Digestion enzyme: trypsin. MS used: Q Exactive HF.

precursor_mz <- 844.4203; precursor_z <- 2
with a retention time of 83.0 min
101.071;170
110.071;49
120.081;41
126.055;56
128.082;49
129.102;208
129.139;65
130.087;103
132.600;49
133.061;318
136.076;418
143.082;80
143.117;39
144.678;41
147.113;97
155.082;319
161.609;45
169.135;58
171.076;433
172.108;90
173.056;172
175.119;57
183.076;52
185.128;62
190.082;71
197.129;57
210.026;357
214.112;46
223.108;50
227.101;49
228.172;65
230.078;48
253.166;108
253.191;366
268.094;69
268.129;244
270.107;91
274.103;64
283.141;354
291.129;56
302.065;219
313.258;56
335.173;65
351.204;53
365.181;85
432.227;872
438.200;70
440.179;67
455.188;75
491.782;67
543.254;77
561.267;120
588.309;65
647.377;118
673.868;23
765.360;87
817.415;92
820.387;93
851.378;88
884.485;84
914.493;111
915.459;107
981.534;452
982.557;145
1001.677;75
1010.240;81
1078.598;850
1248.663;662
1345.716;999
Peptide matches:
1. GDP(ox)GPP(ox)GPPPLIEPGMK (prob. 70%)
Neutral mass: 1686.826 Da
Assignments: {"y1-H2O": 129.102, "y1-NH3": 130.087, "P(ox)G-CO internal": 143.082, "y1": 147.113, "GP internal": 155.082, "P(ox)G internal": 171.076, "b2": 173.056, "EP internal": 227.101, "b3-H2O": 268.094, "P(ox)GP internal": 268.129, "y3": 335.173, "PP(ox)GP internal": 365.181, "y4": 432.227, "P(ox)GPP(ox)G internal": 438.200, "b5": 440.179, "y5-H2O": 543.254, "y5": 561.267, "PPPLIE internal": 647.377, "y8": 884.485, "y9": 981.534, "y10": 1078.598, "y12": 1248.663, "y13": 1345.716}